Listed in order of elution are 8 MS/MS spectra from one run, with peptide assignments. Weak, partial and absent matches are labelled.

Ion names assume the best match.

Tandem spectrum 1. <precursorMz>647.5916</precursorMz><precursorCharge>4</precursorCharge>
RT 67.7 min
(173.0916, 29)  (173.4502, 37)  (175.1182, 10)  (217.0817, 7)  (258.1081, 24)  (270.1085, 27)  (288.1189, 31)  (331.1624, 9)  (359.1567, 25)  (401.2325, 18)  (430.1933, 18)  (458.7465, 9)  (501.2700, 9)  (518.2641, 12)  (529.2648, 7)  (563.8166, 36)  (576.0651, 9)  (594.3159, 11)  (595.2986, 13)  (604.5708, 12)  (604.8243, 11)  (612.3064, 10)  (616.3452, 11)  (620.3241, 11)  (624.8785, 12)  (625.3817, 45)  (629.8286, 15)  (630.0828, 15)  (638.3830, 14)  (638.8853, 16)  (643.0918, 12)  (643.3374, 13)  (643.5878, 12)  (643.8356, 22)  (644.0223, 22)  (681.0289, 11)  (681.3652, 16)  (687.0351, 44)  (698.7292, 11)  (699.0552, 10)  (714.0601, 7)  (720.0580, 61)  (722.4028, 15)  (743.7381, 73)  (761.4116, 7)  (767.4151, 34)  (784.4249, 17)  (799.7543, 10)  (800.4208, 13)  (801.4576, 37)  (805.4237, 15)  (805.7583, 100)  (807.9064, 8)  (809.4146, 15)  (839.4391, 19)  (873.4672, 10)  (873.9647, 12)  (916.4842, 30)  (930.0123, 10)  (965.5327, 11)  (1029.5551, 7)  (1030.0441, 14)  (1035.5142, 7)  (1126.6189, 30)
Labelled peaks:
| m/z | ion |
|---|---|
| 175.1182 | y1 |
| 616.3452 | y5 |
| 801.4576 | y7 |
| 401.2325 | y7^2 |
| 916.4842 | y8 |
| 458.7465 | y8^2 |
| 1029.5551 | y9 |
| 1126.6189 | y10 |
| 563.8166 | y10^2 |
| 809.4146 | y14^2 |
| 873.4672 | y15^2 |
| 930.0123 | y16^2 |
| 965.5327 | y17^2 |
| 644.0223 | y17^3 |
| 1030.0441 | y18^2 |
| 687.0351 | y18^3 |
| 720.0580 | y19^3 |
| 743.7381 | y20^3 |
| 767.4151 | y21^3 |
| 805.7583 | y22^3 |
| 604.5708 | y22^4 |
| 839.4391 | y23^3 |
| 629.8286 | y23^4 |
| 173.0916 | b2 |
| 288.1189 | b3 |
| 359.1567 | b4 |
| 430.1933 | b5 |
| 529.2648 | b6 |
| 784.4249 | y7-NH3 |
| 800.4208 | y14-H2O^2 |
| 270.1085 | b3-H2O |
| 331.1624 | a4 |
| 501.2700 | a6 |
| 643.0918 | prec-H2O^4 |
| 643.3374 | prec-NH3^4 |
| 217.0817 | TD internal |
| 258.1081 | EQ internal |
| 518.2641 | IKEM(+15.99) internal |
| 604.8243 | y22^4+i |
| 630.0828 | y23^4+i |
| 643.5878 | prec-NH3^4+i |
| 643.8356 | prec-NH3^4+2i |
| 873.9647 | y15^2+i |
Candidate: ATDAAVEAIKEM(+15.99)SKPIN(+0.98)GKEQIAR (high)
Modifications: oxidation on M12 and deamidation on N17
Monoisotopic mass: 2586.3323 Da
Cleavages seen: 16 of 23
Precursor neutral mass: 2586.337 Da

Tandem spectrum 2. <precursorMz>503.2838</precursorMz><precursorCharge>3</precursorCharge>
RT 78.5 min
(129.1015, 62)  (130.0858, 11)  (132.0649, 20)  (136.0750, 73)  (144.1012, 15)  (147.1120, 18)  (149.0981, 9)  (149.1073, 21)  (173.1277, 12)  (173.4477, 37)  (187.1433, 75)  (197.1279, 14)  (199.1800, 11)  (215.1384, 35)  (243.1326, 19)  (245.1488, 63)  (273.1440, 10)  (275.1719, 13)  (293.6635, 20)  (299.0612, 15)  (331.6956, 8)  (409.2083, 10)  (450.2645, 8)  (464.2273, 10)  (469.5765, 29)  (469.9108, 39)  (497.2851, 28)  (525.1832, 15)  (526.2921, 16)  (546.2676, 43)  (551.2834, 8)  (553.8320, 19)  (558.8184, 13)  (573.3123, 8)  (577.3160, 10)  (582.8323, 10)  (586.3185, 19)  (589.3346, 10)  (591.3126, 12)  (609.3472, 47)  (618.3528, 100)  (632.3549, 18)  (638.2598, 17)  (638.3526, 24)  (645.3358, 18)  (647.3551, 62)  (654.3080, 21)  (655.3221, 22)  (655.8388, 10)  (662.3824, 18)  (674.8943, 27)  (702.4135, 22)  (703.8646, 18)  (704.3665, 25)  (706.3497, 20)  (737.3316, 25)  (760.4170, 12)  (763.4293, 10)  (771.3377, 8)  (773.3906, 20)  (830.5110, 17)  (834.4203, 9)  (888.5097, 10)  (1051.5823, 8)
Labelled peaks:
| m/z | ion |
|---|---|
| 147.1120 | y1 |
| 275.1719 | y3 |
| 702.4135 | y7 |
| 888.5097 | y8 |
| 1051.5823 | y9 |
| 526.2921 | y9^2 |
| 582.8323 | y10^2 |
| 647.3551 | y11^2 |
| 215.1384 | b2 |
| 129.1015 | y1-H2O |
| 130.0858 | y1-NH3 |
| 638.3526 | y11-H2O^2 |
| 197.1279 | b2-H2O |
| 187.1433 | a2 |
| 497.2851 | prec-H2O^3 |
| 136.0750 | immonium Y |
Candidate: TIELYK(+58.01)DALKGAK (low); alternatively TIELYKDALK(+58.01)GAK (very low)
Localization is not certain.
Precursor neutral mass: 1506.830 Da

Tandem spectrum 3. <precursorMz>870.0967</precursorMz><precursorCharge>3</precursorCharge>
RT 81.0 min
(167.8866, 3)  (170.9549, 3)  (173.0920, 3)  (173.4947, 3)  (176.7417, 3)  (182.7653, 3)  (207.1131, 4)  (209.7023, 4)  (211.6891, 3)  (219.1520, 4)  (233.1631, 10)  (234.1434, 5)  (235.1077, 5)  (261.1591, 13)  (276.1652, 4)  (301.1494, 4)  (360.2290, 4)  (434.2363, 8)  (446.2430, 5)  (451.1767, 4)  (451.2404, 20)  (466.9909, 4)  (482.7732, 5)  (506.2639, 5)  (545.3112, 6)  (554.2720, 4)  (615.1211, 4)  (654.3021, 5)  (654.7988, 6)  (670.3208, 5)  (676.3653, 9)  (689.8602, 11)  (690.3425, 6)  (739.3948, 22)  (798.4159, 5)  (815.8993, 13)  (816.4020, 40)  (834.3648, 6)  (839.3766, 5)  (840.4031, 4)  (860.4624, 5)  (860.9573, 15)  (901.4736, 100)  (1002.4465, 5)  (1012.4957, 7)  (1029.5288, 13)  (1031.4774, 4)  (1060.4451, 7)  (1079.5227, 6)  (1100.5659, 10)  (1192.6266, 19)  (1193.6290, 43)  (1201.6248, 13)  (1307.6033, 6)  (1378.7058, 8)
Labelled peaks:
| m/z | ion |
|---|---|
| 276.1652 | y2 |
| 676.3653 | y6 |
| 901.4736 | y8 |
| 451.2404 | y8^2 |
| 1029.5288 | y9 |
| 1100.5659 | y10 |
| 1201.6248 | y11 |
| 1307.6033 | b11 |
| 654.3021 | b11^2 |
| 1012.4957 | y9-NH3 |
| 506.2639 | y9-H2O^2 |
| 301.1494 | TAQ internal |
| 654.7988 | b11^2+i |
Candidate: VKEFVDTQC[+58.0055]QAVTAQPQDATITR as its M+1 isotope (fairly high)
Precursor neutral mass: 2607.268 Da (M+1 peak)

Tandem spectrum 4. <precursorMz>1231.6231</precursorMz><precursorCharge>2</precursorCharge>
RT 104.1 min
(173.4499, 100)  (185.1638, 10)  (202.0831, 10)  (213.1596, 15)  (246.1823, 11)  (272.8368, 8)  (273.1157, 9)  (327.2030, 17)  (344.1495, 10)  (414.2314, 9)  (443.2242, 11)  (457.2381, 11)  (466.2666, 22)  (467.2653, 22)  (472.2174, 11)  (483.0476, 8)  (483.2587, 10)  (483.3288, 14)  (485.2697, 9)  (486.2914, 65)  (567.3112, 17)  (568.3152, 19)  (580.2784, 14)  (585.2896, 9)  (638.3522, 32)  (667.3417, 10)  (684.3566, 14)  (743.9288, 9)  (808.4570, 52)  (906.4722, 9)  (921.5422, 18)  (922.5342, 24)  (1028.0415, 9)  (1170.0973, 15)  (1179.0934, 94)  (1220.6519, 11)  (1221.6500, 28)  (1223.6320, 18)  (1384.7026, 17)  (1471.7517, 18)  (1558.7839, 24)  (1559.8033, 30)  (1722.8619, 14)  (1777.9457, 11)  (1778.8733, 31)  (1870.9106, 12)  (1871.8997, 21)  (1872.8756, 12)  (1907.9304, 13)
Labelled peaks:
| m/z | ion |
|---|---|
| 246.1823 | y2 |
| 466.2666 | y4 |
| 567.3112 | y5 |
| 638.3522 | y6 |
| 808.4570 | y8 |
| 921.5422 | y9 |
| 1221.6500 | y12 |
| 1384.7026 | y13 |
| 1471.7517 | y14 |
| 1558.7839 | y15 |
| 1778.8733 | y17 |
| 213.1596 | b2 |
| 327.2030 | b3 |
| 414.2314 | b4 |
| 485.2697 | b5 |
| 684.3566 | b7 |
| 467.2653 | b5-H2O |
| 667.3417 | b7-NH3 |
| 185.1638 | a2 |
Candidate: IVNSAAQGYSSYGN(+0.98)QIGLATGYVK (medium); alternatively IVNSAAQGYSSYGNQ(+0.98)IGLATGYVK (very low)
Precursor neutral mass: 2461.232 Da

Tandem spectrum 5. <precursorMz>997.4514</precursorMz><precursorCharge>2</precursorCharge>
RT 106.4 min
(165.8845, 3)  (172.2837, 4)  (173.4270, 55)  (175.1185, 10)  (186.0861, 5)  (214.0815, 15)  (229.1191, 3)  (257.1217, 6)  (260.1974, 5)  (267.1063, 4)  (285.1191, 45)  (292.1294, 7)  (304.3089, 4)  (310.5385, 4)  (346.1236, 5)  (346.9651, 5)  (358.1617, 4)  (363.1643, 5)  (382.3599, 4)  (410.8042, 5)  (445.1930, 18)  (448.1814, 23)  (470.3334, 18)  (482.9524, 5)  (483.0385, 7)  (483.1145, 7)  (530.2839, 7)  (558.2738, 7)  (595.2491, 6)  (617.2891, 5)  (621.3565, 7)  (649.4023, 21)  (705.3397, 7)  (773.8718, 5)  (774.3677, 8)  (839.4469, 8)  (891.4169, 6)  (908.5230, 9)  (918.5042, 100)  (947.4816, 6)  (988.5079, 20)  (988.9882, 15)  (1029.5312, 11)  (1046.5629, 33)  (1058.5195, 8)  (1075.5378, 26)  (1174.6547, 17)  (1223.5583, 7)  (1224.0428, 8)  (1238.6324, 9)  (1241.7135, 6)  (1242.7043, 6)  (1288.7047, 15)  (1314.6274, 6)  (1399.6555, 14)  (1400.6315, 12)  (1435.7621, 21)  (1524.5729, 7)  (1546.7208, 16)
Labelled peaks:
| m/z | ion |
|---|---|
| 260.1974 | y2 |
| 470.3334 | y4 |
| 908.5230 | y8 |
| 1238.6324 | y11 |
| 1399.6555 | y12 |
| 1546.7208 | y13 |
| 773.8718 | y13^2 |
| 214.0815 | b2 |
| 285.1191 | b3 |
| 448.1814 | b4 |
| 595.2491 | b5 |
| 1524.5729 | b13 |
| 267.1063 | b3-H2O |
| 186.0861 | a2 |
| 257.1217 | a3 |
| 774.3677 | y13^2+i |
Candidate: [+27.9949]-NAAYFC[+58.0055]TNDAHTEPLLK (very low)
Precursor neutral mass: 1992.888 Da

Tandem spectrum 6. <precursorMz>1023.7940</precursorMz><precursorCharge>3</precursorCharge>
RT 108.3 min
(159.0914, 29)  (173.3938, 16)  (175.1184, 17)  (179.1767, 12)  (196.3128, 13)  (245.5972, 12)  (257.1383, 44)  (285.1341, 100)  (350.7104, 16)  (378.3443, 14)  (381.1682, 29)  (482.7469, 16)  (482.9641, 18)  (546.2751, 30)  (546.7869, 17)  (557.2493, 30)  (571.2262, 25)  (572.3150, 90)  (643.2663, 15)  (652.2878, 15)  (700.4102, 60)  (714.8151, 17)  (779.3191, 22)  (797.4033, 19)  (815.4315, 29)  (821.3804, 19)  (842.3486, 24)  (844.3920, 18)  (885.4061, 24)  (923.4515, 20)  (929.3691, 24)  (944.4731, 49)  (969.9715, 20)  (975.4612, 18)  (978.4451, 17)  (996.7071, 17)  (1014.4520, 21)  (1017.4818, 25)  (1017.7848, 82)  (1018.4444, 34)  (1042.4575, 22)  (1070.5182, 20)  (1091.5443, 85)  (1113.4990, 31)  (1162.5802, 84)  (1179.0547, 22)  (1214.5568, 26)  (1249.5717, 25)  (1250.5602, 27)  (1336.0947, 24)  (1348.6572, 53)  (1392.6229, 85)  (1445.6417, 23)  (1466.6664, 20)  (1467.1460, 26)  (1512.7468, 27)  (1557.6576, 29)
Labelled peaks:
| m/z | ion |
|---|---|
| 175.1184 | y1 |
| 572.3150 | y5 |
| 700.4102 | y6 |
| 350.7104 | y6^2 |
| 815.4315 | y7 |
| 944.4731 | y8 |
| 1091.5443 | y9 |
| 546.2751 | y9^2 |
| 1162.5802 | y10 |
| 1348.6572 | y11 |
| 885.4061 | y14^2 |
| 978.4451 | y16^2 |
| 1070.5182 | y18^2 |
| 1249.5717 | y22^2 |
| 1392.6229 | y25^2 |
| 285.1341 | b2 |
| 571.2262 | b5 |
| 842.3486 | b8 |
| 929.3691 | b9 |
| 1042.4575 | b10 |
| 1113.4990 | b11 |
| 557.2493 | b11^2 |
| 714.8151 | b14^2 |
| 1557.6576 | b15 |
| 779.3191 | b15^2 |
| 381.1682 | b3-H2O |
| 257.1383 | a2 |
| 1017.7848 | prec-NH3^3 |
| 159.0914 | immonium W |
Candidate: HFNGDAAESLAADEEYWAFEDKPQATR as its M+1 isotope (high)
Modifications: none
Monoisotopic mass: 3067.3584 Da
Cleavages seen: 17 of 26
Precursor neutral mass: 3068.360 Da (M+1 peak)

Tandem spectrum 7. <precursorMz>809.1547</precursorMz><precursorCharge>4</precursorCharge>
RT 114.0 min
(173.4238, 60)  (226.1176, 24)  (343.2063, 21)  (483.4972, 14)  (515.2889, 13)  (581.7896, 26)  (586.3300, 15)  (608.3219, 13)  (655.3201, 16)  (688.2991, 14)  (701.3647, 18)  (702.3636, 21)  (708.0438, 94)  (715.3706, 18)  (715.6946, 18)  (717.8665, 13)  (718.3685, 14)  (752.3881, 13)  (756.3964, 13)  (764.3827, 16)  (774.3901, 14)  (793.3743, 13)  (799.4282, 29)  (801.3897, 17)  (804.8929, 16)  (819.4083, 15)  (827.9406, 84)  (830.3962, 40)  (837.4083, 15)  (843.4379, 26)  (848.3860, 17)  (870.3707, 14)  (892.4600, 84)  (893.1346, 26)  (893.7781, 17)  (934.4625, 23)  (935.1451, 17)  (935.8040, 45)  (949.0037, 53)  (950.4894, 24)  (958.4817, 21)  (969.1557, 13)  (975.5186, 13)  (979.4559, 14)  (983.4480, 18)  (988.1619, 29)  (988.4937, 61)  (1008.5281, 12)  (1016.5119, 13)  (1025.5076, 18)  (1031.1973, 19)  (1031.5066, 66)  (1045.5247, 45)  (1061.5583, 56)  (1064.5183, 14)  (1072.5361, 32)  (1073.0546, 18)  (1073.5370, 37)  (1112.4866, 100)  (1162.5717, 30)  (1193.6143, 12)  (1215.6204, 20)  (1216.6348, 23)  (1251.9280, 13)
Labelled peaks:
| m/z | ion |
|---|---|
| 343.2063 | y3 |
| 515.2889 | y5 |
| 586.3300 | y6 |
| 701.3647 | y7 |
| 830.3962 | y8 |
| 958.4817 | y9 |
| 1045.5247 | y10 |
| 1215.6204 | y12 |
| 608.3219 | y12^2 |
| 799.4282 | y16^2 |
| 827.9406 | y17^2 |
| 892.4600 | y18^2 |
| 949.0037 | y19^2 |
| 1061.5583 | y21^2 |
| 708.0438 | y21^3 |
| 1193.6143 | y23^2 |
| 843.4379 | y25^3 |
| 969.1557 | y28^3 |
| 988.1619 | y29^3 |
| 848.3860 | b9 |
| 1112.4866 | b11 |
| 688.2991 | b7-H2O |
| 804.8929 | prec-NH3^4 |
| 226.1176 | PQ internal |
| 988.4937 | y29^3+i |
Candidate: AAEGTEFAALEPQLEGPTALAVSKEDATAPAR + a sodium ion in place of a proton (+21.982 Da) (site open) (fairly high)
Precursor neutral mass: 3232.590 Da

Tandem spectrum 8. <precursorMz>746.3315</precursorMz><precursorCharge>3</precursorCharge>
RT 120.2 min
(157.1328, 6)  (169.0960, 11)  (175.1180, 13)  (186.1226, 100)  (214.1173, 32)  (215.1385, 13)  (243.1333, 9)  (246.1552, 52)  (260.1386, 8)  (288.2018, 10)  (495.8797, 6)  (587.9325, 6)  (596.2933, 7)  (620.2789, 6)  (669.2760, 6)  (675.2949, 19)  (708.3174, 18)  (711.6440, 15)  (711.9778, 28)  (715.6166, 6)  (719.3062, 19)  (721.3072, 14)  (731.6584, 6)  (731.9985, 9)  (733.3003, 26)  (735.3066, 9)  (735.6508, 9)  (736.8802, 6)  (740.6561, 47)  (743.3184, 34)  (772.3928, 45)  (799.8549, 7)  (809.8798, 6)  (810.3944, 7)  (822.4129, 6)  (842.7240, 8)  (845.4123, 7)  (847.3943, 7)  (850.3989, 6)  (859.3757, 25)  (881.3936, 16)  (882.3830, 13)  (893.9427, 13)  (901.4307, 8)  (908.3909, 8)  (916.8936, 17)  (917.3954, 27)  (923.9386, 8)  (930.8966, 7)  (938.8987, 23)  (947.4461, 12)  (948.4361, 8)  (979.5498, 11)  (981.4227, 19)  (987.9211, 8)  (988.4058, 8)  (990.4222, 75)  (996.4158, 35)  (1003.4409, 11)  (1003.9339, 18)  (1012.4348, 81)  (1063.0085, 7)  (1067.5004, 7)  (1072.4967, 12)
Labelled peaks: -
Candidate: unassigned
Precursor neutral mass: 2235.973 Da

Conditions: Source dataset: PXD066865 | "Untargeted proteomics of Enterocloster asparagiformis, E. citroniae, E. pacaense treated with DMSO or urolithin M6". The sample: material: cell lysate; treatment: vehicle (DMSO); time: 4 h. The proteins had been digested by trypsin. Acquisition was done on Orbitrap Fusion.